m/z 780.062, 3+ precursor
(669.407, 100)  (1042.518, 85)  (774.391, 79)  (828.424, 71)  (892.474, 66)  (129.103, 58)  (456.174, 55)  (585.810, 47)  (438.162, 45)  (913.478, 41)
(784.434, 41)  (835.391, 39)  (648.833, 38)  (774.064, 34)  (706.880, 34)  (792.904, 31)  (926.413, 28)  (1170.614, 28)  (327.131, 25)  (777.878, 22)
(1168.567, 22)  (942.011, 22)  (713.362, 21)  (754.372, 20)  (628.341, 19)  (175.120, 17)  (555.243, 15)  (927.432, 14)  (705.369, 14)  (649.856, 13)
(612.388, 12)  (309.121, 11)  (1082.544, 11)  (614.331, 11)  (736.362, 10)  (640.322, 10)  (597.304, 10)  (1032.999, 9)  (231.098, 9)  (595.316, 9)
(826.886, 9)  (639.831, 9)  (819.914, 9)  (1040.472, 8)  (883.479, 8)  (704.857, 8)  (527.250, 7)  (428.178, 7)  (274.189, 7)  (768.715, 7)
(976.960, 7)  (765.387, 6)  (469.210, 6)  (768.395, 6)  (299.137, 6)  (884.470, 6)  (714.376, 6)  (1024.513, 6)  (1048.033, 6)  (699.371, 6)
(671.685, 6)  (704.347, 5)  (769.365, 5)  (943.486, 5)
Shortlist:
1. [Gln->pyro-Glu]-QNTEVKAGDNKKEEDGPQIVR (0.99)
PTMs: cyclisation to pyroglutamate on the N-terminus | Calculated mass: 2337.1561 Da | Intensity explained: 85% | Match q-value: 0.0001 | Precursor neutral mass: 2337.164 Da | Order taken from the database: Q1-T3, G8-D9, P17-I19
Interpreted peaks: 175.120 [y1]; 274.189 [y2]; 612.388 [y5]; 669.407 [y6]; 784.434 [y7]; 913.478 [y8]; 1042.518 [y9]; 1170.614 [y10]; 585.810 [y10^2]; 649.856 [y11^2]; 706.880 [y12^2]; 792.904 [y14^2]; 828.424 [y15^2]; 892.474 [y16^2]; 942.011 [y17^2]; 327.131 [b3]; 456.174 [b4]; 555.243 [b5]; 754.372 [b7]; 926.413 [b9]; 1040.472 [b10]; 1168.567 [b11]; 648.833 [b12^2]; 713.362 [b13^2]; 777.878 [b14^2]; 835.391 [b15^2]; 1032.999 [b19^2]; 1082.544 [b20^2]; 1024.513 [y9-18]; 819.914 [y15-17^2]; 1048.033 [y19-18^2]; 309.121 [b3-18]; 438.162 [b4-18]; 736.362 [b7-18]; 639.831 [b12-18^2]; 640.322 [b12-17^2]; 704.347 [b13-18^2]; 769.365 [b14-17^2]; 826.886 [b15-17^2]; 299.137 [a3]; 428.178 [a4]; 527.250 [a5]; 774.064 [precursor-18^3]; 774.391 [precursor-17^3]; 231.098 [internal TE]

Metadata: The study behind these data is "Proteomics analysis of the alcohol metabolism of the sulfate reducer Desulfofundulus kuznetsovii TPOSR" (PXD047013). The sample material stems from Desulfofundulus sp. TPOSR. Sample details: strain: TPOSR (DSM 110707); genome: GCF_011393055.1; material: cells; treatment: lactate (20 mM) as electron donor; time: mid-exponential phase. Proteins were digested with trypsin. Spectra were recorded on Orbitrap Exploris 480 using HCD fragmentation.